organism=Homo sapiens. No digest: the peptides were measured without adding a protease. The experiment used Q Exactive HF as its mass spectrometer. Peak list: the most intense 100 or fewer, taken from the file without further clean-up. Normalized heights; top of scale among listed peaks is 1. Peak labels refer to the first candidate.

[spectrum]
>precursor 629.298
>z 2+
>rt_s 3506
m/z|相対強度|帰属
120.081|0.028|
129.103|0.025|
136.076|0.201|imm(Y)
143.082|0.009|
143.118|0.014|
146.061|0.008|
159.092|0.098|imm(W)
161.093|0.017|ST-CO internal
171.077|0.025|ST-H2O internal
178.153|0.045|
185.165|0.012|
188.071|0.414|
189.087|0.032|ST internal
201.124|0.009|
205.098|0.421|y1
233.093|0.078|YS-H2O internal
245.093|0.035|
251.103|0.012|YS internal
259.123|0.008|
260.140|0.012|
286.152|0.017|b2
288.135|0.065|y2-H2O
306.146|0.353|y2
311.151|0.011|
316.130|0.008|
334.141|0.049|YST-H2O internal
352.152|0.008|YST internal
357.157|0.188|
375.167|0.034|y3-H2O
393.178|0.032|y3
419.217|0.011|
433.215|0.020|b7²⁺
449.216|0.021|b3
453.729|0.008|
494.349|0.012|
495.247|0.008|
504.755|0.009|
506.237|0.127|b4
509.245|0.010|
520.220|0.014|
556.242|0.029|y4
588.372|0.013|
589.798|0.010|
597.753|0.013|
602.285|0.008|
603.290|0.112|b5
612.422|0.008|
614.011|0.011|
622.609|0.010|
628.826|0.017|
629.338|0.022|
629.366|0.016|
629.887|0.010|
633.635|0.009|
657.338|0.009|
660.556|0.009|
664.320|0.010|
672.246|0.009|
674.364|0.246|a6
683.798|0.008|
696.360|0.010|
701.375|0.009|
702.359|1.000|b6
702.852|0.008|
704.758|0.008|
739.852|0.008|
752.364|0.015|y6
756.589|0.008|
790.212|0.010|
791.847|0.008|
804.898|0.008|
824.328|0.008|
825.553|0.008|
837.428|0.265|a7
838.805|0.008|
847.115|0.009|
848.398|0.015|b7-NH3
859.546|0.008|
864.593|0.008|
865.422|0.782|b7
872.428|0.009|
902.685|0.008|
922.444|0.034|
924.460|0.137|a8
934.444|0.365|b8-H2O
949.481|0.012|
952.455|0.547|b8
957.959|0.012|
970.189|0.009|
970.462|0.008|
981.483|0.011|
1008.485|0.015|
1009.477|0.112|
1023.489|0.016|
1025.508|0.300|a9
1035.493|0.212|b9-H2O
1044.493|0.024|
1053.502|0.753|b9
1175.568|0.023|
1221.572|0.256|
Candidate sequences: {"REYGPVYSTW": "99%"}
Modified residues: none
Cleavages seen: 8 of 9
Source protein: Sorting nexin-30 (SNX30, Q5VWJ9)
Species: Homo sapiens